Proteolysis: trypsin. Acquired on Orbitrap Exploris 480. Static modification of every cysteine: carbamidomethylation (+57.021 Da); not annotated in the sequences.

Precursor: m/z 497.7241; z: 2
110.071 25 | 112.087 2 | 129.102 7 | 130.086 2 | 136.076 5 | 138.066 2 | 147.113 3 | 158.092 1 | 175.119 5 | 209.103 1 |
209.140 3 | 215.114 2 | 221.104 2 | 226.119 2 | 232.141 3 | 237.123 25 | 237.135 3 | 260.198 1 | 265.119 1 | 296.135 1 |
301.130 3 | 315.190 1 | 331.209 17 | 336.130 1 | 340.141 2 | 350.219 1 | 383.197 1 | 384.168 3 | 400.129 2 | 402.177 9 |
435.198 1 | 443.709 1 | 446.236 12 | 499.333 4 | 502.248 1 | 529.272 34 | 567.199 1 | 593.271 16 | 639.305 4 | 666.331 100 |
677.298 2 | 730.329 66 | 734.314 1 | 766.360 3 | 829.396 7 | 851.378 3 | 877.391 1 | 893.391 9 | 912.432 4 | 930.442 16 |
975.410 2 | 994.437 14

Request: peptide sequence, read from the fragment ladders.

The 2+ precursor at m/z 497.7241 corresponds to a neutral mass of 993.434 Da.

For the y series, read from the C-terminus and start from water plus a proton (19.018):
y1 175.119: +156.101 = R
y2 232.141: +57.022 = G
y3 331.209: +99.068 = V
y4 446.236: +115.027 = D
y5 593.271: +147.035 = M(+15.99)
y6 730.329: +137.058 = H
y7 893.391: +163.062 = Y
Interval from the last y ion to the full peptide (MH+): 101.05 = T

From the N-terminus, the b series, with one proton (1.007) as its origin:
b2 265.119: +264.112 = a mass that would fit T + Y
b3 402.177: +137.058 = H

The matching sequence is TYHM[Oxidation]DVGR, which has a calculated mass of 993.434 Da.

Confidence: very high
Annotation: imm(H) (110.071); imm(R-NH3) (112.087); imm(Y) (136.076); y1-NH3 (158.092); y1 (175.119); y2-NH3 (215.114); y2 (232.141); a2 (237.123); b2 (265.119); internal-YH (301.130); y3 (331.209); b3-H2O (384.168); internal-HM[Oxidation]D (400.129); b3 (402.177); y4 (446.236); y5-CH4SO (529.272); y5 (593.271); y6-CH4SO (666.331); y6 (730.329); y7-CH4SO (829.396); y7 (893.391); p (994.437)